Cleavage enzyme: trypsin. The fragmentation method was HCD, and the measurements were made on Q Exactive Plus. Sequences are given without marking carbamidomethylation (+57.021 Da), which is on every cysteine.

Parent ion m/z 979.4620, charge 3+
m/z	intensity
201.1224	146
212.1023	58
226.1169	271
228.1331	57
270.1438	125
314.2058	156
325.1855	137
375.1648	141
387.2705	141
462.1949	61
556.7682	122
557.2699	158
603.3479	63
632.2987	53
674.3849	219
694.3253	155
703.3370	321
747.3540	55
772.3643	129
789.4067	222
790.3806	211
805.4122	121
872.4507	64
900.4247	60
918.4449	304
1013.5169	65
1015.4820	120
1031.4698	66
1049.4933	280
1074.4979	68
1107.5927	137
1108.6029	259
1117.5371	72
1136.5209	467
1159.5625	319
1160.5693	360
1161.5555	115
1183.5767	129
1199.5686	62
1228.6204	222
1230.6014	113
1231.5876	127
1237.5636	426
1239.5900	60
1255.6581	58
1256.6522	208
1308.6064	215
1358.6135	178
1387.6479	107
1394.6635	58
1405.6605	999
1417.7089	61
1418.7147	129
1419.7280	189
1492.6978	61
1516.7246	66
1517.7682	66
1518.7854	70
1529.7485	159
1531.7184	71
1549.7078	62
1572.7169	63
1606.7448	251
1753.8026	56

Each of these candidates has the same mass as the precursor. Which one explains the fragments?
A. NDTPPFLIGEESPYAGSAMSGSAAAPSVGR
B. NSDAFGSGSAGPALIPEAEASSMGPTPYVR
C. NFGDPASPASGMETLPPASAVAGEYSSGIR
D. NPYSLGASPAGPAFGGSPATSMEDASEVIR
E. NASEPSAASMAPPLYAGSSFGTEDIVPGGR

D, which is NPYSLGASPAGPAFGGSPATSMEDASEVIR. The b and y ion matches total 2 for A, 0 for B, 1 for C, 25 for D and 0 for E.

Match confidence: 0.98
Ion assignments: 201.1224 is internal-SL; 212.1023 is b2; 226.1169 is internal-PAG; 270.1438 is internal-PAT; 375.1648 is b3; 387.2705 is y3; 462.1949 is b4; 557.2699 is b5-H2O; 603.3479 is y5; 632.2987 is b6; 674.3849 is y6; 694.3253 is y13-H2O(2+); 703.3370 is b7; 772.3643 is b8-H2O; 789.4067 is y7; 790.3806 is b8; 900.4247 is y8-H2O; 918.4449 is y8; 1015.4820 is b11; 1031.4698 is y9-H2O; 1049.4933 is y9; 1117.5371 is y23(2+); 1136.5209 is y10; 1183.5767 is b13; 1237.5636 is y11; 1308.6064 is y12; 1387.6479 is b15; 1405.6605 is y13; 1492.6978 is y14; 1531.7184 is b17; 1549.7078 is y15; 1606.7448 is y16; 1753.8026 is y17